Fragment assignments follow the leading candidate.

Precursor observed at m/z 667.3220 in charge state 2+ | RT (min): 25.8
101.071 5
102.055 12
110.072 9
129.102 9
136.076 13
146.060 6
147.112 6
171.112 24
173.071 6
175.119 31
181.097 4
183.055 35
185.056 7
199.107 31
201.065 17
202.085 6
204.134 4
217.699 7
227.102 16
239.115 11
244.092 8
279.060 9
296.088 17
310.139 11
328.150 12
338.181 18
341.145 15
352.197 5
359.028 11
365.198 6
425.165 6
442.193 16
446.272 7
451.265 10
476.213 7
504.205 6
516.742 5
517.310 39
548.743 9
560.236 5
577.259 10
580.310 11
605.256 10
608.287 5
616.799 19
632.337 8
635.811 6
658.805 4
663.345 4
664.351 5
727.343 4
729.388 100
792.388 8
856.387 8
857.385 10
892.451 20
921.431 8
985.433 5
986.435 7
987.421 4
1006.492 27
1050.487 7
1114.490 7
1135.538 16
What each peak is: 175.119 is y(1) +R | 446.272 is y(4) +GLT | 517.310 is y(5) +A | 632.337 is y(6) +N[Deamidated] | 729.388 is y(7) +P | 365.198 is y(7) 2+ | 892.451 is y(8) +Y | 1006.492 is y(9) +N | 1135.538 is y(10) +E | 616.799 is y(11) 2+ +P | 199.107 is b(2) +TP | 328.150 is b(3) +E | 442.193 is b(4) +N | 605.256 is b(5) +Y | 608.287 is y(11)-NH3 2+ | 181.097 is b(2)-H2O | 310.139 is b(3)-H2O | 425.165 is b(4)-NH3 | 171.112 is a(2) | 577.259 is a(5) | 658.805 is precursor-NH3 2+ | 227.102 is internal-PE | 244.092 is internal-EN | 341.145 is internal-PEN | 504.205 is internal-PENY | 102.055 is imm. E | 136.076 is imm. Y
Best candidate: TPENYPN[Deamidated]AGLTR
Match probability: 99%
PTMs: deamidation on N7
Elemental formula: C57H88N16O21
Theoretical neutral mass: 1332.6310 Da
Precursor error: -1.2 ppm
Intensity explained: 60%
Backbone bonds with an ion: 9 of 11
Protein match: Apolipoprotein(a) (LPA, P08519)
Position in protein: 1089-1100
Protein's organism: Homo sapiens
Neutral mass: 1332.629 Da
Order not shown by the fragments: G9-T11

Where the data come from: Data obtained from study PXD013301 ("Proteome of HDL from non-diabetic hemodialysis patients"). Species sampled: Homo sapiens. The study characterises the protein composition of HDL particles isolated from plasma of non-diabetic hemodialysis patients and compares it with HDL from healthy potential kidney donors. Label-free quantification identifies HDL proteins that are more or less abundant in hemodialysis patients. The sample: material: HDL from plasma; clinical group: hemodialysis, non-diabetic. The digest was prepared with trypsin. Mass spectrometer used: Q Exactive.